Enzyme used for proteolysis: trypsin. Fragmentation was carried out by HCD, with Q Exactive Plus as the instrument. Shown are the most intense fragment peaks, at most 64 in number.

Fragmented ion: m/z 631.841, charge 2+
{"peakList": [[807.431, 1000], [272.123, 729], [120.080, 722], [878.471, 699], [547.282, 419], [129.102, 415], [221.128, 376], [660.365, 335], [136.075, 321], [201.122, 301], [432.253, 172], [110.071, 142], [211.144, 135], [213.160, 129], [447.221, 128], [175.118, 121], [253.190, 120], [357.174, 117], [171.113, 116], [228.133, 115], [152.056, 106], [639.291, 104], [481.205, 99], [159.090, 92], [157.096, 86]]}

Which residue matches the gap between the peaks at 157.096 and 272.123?
Measured gap 115.027 versus residue mass 115.027: a match to aspartate (D).

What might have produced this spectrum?
VGDLAFLDVTGR
Estimated probability: 0.99

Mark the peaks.
| m/z | ion |
|---|---|
| 120.080 | F immonium |
| 129.102 | a2 |
| 157.096 | b2 |
| 175.118 | y1 |
| 201.122 | VT internal |
| 272.123 | b3 |
| 357.174 | GDLA internal |
| 432.253 | y4 |
| 447.221 | DLAF internal |
| 547.282 | y5 |
| 660.365 | y6 |
| 807.431 | y7 |
| 878.471 | y8 |

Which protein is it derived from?
Cyclic AMP receptor protein (VC_2614, Q9KNW6), residues 132 to 143.